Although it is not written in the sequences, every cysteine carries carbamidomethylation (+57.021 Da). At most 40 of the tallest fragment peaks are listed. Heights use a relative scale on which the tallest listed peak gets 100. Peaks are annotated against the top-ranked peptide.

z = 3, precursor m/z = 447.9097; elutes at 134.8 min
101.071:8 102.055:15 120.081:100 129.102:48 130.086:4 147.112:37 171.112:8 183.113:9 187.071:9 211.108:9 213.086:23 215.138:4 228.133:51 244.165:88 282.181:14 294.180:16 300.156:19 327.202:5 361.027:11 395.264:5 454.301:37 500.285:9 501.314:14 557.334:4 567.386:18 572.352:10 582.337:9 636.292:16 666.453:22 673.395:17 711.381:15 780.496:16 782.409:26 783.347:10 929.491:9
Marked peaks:
- y1, 147.11
- y5, 582.34
- y6, 711.38
- y7, 782.41
- y8, 929.49
- b2, 171.11
- b3, 300.16
- y1-18, 129.10
- y1-17, 130.09
- Imm-Q, 101.07
- Imm-E, 102.06
- Imm-F, 120.08
Best candidate: LGELFAEAVQHK
Conf.: 99%
PTMs: none | Calculated mass: 1340.7089 Da | Mass error: -1.2 ppm | Bond coverage: 7 of 11 | Protein match: Putative NAD(P)H nitroreductase (PP_4506, Q88EF9) | Taxon: Pseudomonas putida | Measured neutral mass: 1340.707 Da

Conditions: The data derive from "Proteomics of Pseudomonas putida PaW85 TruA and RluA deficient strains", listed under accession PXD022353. Material from Pseudomonas putida KT2440 was analysed. Sample details: strain: PaW85 (KT2440 isogenic); material: whole cells; genotype: rluA deletion; medium: M9 glucose + casamino acids; time: mid-log phase. Protease used: trypsin. Measured on LTQ Orbitrap XL.